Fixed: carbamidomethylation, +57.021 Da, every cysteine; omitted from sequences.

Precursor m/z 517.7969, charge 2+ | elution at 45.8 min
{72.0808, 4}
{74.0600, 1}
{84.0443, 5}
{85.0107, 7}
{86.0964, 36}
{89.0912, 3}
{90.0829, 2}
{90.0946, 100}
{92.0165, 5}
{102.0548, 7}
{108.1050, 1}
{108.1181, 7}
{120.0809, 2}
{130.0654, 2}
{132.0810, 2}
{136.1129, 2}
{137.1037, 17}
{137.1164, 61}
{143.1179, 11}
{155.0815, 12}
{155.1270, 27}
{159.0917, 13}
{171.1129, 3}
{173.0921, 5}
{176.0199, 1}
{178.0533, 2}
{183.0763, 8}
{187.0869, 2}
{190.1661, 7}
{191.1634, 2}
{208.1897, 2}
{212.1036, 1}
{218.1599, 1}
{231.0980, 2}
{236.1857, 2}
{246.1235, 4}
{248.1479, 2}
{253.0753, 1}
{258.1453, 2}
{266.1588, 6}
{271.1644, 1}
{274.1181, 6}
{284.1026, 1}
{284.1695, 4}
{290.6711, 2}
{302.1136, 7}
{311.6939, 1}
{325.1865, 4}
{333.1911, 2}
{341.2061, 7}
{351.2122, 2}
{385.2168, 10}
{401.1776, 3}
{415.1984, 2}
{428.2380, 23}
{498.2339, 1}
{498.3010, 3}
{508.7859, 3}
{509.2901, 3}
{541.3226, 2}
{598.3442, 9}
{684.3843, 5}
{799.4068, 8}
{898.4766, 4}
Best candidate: K[Label:13C(6)15N(2)]VDWLTEK[Label:13C(6)15N(2)]
Reliability: 99%
Formula: C35[13C]12H75N7[15N]4O14 | Theoretical neutral mass: 1033.5779 Da | Bonds covered: 7 of 7 | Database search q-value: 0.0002 | Observed mass: 1033.579 Da | Residues whose order the peaks leave open: none
Fragment assignments:
{72.0808, 4} <imm. V>
{74.0600, 1} <imm. T>
{84.0443, 5} <imm. E-H2O>
{85.0107, 7} <none>
{86.0964, 36} <imm. L/I>
{89.0912, 3} <none>
{90.0829, 2} <none>
{90.0946, 100} <none>
{92.0165, 5} <none>
{102.0548, 7} <imm. E>
{108.1050, 1} <none>
{108.1181, 7} <none>
{120.0809, 2} <none>
{130.0654, 2} <none>
{132.0810, 2} <none>
{136.1129, 2} <none>
{137.1037, 17} <none>
{137.1164, 61} <y1-H2O>
{143.1179, 11} <none>
{155.0815, 12} <none>
{155.1270, 27} <y1>
{159.0917, 13} <imm. W>
{171.1129, 3} <none>
{173.0921, 5} <none>
{176.0199, 1} <none>
{178.0533, 2} <none>
{183.0763, 8} <none>
{187.0869, 2} <none>
{190.1661, 7} <none>
{191.1634, 2} <none>
{208.1897, 2} <a2>
{212.1036, 1} <none>
{218.1599, 1} <none>
{231.0980, 2} <none>
{236.1857, 2} <b2>
{246.1235, 4} <none>
{248.1479, 2} <none>
{253.0753, 1} <none>
{258.1453, 2} <none>
{266.1588, 6} <y2-H2O>
{271.1644, 1} <none>
{274.1181, 6} <none>
{284.1026, 1} <none>
{284.1695, 4} <y2>
{290.6711, 2} <none>
{302.1136, 7} <none>
{311.6939, 1} <none>
{325.1865, 4} <none>
{333.1911, 2} <none>
{341.2061, 7} <none>
{351.2122, 2} <b3>
{385.2168, 10} <y3>
{401.1776, 3} <none>
{415.1984, 2} <internal-DWL>
{428.2380, 23} <none>
{498.2339, 1} <none>
{498.3010, 3} <y4>
{508.7859, 3} <prec-H2O^2>
{509.2901, 3} <prec-H2O^2 M+1>
{541.3226, 2} <none>
{598.3442, 9} <none>
{684.3843, 5} <y5>
{799.4068, 8} <y6>
{898.4766, 4} <y7>

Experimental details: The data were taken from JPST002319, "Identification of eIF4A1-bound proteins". Organism of origin: Homo sapiens. Sample conditions: strain: HEK293; material: cells; extract: streptavidin pulldown; silac mix: light naive cells vs heavy SBP-tagged eIF4A1-expressing cells. Digestion: trypsin. The measurements were made on Q Exactive.